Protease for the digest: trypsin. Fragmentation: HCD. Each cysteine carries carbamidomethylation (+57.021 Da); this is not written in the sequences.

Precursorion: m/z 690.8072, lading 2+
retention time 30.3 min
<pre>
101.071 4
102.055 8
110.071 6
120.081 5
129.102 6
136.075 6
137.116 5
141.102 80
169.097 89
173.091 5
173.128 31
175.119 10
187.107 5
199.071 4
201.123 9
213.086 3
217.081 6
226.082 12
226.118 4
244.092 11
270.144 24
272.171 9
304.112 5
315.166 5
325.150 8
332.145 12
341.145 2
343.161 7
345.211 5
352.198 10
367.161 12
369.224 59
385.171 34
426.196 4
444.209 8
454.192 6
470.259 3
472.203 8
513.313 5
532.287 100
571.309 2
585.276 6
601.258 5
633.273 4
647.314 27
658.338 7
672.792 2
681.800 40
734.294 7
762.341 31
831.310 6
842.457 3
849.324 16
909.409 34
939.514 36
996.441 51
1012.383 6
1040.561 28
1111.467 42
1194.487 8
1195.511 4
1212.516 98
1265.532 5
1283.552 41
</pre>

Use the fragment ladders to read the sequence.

A precursor at m/z 690.8072 with charge 2+ means a neutral mass of 1379.600 Da.

y fragments, read from the C-terminus, starting with one water and one proton (19.018):
y1 175.119: +156.101 = R
y2 272.171: +97.052 = P
y3 369.224: +97.053 = P
y4 532.287: +163.063 = Y
y5 647.314: +115.027 = D
y6 762.341: +115.027 = D
y7 909.409: +147.068 = F
y8 996.441: +87.032 = S
y9 1111.467: +115.026 = D
y10 1212.516: +101.049 = T
y11 1283.552: +71.036 = A
End of the y ladder to MH+: 97.06 = P

b-ion series, N-terminus onward, starting at 1.007 (a proton):
b2 169.097: +168.090 = possibly A + P
b3 270.144: +101.047 = T
b4 385.171: +115.027 = D
b5 472.203: +87.032 = S
b7 734.294: +262.091 = possibly D + F, or M + M
b8 849.324: +115.030 = D
b9 1012.383: +163.059 = Y
Delta (MH+ - H2O - last b): 350.21 = an unassigned stretch

We match the spectrum to PATDSFDDYPPR, calculated mass 1379.599 Da.

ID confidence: very high, 99%
Explained peaks:
120.081 → immonium F
136.075 → immonium Y
141.102 → a2
169.097 → b2
173.091 → internal AT
175.119 → y1
199.071 → internal TD-H2O
217.081 → internal TD
270.144 → b3
272.171 → y2
304.112 → internal TDS
352.198 → y3-NH3
367.161 → b4-H2O
369.224 → y3
385.171 → b4
444.209 → a5
454.192 → b5-H2O
472.203 → b5
532.287 → y4
601.258 → b6-H2O
633.273 → y11-H2O++
647.314 → y5
681.800 → precursor-H2O++
734.294 → b7
762.341 → y6
831.310 → b8-H2O
849.324 → b8
909.409 → y7
996.441 → y8
1012.383 → b9
1111.467 → y9
1212.516 → y10
1265.532 → y11-H2O
1283.552 → y11